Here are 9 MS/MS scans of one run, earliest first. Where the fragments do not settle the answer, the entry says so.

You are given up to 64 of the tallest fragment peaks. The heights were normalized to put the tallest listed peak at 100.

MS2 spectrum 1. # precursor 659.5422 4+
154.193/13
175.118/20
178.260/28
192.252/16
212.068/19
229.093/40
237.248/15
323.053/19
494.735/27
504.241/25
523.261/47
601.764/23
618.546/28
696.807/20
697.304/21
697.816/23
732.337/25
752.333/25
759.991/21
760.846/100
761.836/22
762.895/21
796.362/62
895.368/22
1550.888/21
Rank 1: NNLN(deam)GSNNNTAGATSTDHQHHHHR
Estimated confidence: uncertain, 60%
Lower-ranked matches: NNLNGSNN(deam)NTAGATSTDHQHHHHR - outside chance, 10%; NNLNGSN(deam)NNTAGATSTDHQHHHHR - outside chance, 10%; NNLNGSNNN(deam)TAGATSTDHQHHHHR - outside chance, 5%
Observed mass: 2634.140 Da
Peak identities for the first candidate: {"175.118": "y1", "494.735": "y7++", "696.807": "y11++", "732.337": "y12++", "760.846": "y13++", "796.362": "y14++", "229.093": "b2", "752.333": "y13-NH3++", "212.068": "b2-NH3", "697.304": "y11++ 13C"}

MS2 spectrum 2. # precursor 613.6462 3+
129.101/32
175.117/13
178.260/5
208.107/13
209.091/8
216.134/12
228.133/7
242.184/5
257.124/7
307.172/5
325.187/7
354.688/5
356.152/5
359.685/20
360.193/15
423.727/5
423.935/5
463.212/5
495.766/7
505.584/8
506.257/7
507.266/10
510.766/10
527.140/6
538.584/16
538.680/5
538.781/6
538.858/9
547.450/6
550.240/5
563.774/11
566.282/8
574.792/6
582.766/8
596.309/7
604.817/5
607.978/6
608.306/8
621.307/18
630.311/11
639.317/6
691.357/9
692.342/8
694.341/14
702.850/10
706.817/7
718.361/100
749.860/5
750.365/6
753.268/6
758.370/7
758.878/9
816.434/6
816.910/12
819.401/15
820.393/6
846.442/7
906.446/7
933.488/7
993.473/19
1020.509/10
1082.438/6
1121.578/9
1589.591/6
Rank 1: not identified
Observed mass: 1837.917 Da

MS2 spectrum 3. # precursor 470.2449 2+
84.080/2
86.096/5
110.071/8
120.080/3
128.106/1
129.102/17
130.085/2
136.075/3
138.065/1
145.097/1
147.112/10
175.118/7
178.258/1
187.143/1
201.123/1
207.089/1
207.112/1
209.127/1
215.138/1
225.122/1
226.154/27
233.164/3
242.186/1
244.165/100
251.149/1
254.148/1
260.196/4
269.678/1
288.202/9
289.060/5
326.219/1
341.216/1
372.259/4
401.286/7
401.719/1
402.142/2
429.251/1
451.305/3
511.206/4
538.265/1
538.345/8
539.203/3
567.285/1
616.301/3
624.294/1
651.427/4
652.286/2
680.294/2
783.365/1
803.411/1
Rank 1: HC[+47.9847]IHLLR
Estimated confidence: uncertain, 40%
Observed mass: 938.475 Da
Peak identities: {"175.118": "y1", "288.202": "y2", "401.286": "y3", "538.345": "y4", "269.678": "y4++", "651.427": "y5", "326.219": "y5++", "401.719": "y6++", "289.060": "b2", "402.142": "b3", "539.203": "b4", "652.286": "b5", "511.206": "a4", "624.294": "a5", "86.096": "immonium L/I", "110.071": "immonium H"}

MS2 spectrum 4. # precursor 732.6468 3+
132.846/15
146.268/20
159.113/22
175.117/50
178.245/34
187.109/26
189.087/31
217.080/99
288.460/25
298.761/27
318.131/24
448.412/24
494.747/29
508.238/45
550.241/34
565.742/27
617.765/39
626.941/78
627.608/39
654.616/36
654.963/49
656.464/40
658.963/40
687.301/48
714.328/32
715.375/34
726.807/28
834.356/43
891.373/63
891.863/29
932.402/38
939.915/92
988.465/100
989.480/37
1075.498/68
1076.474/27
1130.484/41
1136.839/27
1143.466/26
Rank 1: SETPNSEFSSN[+0.9840]SLQHC[+71.0371]NSR
Estimated confidence: probable, 85%
Observed mass: 2194.919 Da
Peak identities: {"175.117": "y1", "550.241": "y4", "687.301": "y5", "508.238": "y8++", "1130.484": "y9", "834.356": "y14++", "891.373": "y15++", "939.915": "y16++", "626.941": "y16+++", "217.080": "b2", "318.131": "b3", "189.087": "a2"}

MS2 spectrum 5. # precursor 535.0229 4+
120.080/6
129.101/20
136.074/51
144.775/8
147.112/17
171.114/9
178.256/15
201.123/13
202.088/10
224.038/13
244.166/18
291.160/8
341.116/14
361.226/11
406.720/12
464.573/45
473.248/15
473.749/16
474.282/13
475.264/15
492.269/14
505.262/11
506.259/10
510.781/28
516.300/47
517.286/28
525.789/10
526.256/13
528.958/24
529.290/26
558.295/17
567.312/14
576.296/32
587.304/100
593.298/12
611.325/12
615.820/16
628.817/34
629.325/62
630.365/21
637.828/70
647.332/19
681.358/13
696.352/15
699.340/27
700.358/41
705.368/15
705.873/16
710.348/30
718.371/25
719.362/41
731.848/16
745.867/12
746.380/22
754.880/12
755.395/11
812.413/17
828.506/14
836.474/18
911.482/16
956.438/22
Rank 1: GRREEIFGLDTYAAGST(-h2o)SPK
Estimated confidence: outside chance, 15%
Lower-ranked matches: GRREEIFGLDTYAAGS(-h2o)TSPK - outside chance, 10%; GRREEIFGLDTYAAGSTS(-h2o)PK - outside chance, 10%
The fragments leave the site open.
Observed mass: 2136.062 Da
Peak identities for the first candidate: {"147.112": "y1", "244.166": "y2", "558.295": "y6", "629.325": "y7", "700.358": "y8", "473.248": "b8++", "587.304": "b10++", "637.828": "b11++", "719.362": "b12++", "754.880": "b13++", "129.101": "y1-H2O", "746.380": "y15-H2O++", "628.817": "b11-H2O++", "710.348": "b12-H2O++", "745.867": "b13-H2O++", "171.114": "int. GL", "120.080": "immonium F", "136.074": "immonium Y", "473.749": "b8++ 13C"}

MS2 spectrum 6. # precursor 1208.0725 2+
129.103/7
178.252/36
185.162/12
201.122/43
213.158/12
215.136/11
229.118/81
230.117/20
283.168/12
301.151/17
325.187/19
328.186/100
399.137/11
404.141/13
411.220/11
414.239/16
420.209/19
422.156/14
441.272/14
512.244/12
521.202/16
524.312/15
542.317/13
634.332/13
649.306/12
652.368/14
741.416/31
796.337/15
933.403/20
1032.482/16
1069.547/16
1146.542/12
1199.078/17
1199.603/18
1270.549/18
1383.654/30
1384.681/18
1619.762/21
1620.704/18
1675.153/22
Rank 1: unidentified
Observed mass: 2414.130 Da

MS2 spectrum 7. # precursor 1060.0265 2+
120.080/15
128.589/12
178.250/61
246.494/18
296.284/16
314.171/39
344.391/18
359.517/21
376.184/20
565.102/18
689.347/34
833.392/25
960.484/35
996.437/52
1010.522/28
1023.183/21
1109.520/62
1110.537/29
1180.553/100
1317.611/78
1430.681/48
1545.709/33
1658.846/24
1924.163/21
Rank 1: AELFLDIHAIYEEQQGSR
Estimated confidence: probable, 90%
PTMs: none
Calculated monoisotopic mass: 2118.0382 Da
Bond coverage: 7 of 17
Observed mass: 2118.038 Da
Stretches of unproven order: A1-L3, F4-L5, Y11-R18
Peak identities: {"996.437": "y8", "1109.520": "y9", "1180.553": "y10", "1317.611": "y11", "1430.681": "y12", "1545.709": "y13", "314.171": "b3", "689.347": "b6", "1010.522": "b9", "376.184": "int. FLD", "120.080": "immonium F"}

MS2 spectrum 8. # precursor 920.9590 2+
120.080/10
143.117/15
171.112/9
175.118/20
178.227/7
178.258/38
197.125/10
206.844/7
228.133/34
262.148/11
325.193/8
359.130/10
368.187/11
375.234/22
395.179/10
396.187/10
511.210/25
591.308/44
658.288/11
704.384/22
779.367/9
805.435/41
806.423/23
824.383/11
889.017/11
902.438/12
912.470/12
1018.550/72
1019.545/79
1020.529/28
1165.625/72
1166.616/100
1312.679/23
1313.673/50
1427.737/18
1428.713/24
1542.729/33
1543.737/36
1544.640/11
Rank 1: GLGAN(deam)DFFVNTISELSR
Estimated confidence: uncertain, 55%
Lower-ranked matches: GLGANDFFVN(deam)TISELSR - outside chance, 30%
The fragments leave the site open.
Observed mass: 1839.903 Da
Peak identities for the first candidate: {"175.118": "y1", "262.148": "y2", "375.234": "y3", "591.308": "y5", "704.384": "y6", "805.435": "y7", "1018.550": "y9", "1165.625": "y10", "1312.679": "y11", "1427.737": "y12", "1542.729": "y13", "171.112": "b2", "228.133": "b3", "902.438": "y8-NH3", "396.187": "b5-H2O", "511.210": "b6-H2O", "658.288": "b7-H2O", "143.117": "a2", "120.080": "immonium F", "1019.545": "y9 13C", "1543.737": "y13 13C"}

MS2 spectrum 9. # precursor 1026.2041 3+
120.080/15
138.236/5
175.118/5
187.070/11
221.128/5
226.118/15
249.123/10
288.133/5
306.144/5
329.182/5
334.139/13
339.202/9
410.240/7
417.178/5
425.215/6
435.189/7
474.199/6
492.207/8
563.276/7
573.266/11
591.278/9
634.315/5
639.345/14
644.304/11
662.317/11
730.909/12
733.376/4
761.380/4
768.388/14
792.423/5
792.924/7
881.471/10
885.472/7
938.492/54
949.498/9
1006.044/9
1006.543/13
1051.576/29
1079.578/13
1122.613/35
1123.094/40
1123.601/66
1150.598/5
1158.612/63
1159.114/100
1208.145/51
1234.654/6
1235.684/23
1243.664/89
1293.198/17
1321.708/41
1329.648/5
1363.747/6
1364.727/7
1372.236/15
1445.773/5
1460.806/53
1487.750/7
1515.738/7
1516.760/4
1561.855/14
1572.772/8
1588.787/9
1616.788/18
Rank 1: no reliable match
Observed mass: 3075.590 Da

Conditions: Yeast (Saccharomyces cerevisiae) strains expressing HA-tagged Tom40 or a Tom40-18 variant were compared with a pdr5-deletion strain carrying the empty p426-ADH vector, four replicates each. The design likely probes proteins associated with the mitochondrial outer membrane translocase Tom40. Conditions of this sample: organism: Saccharomyces cerevisiae. The protein sample was treated with trypsin for digestion. Peptide fragmentation: HCD.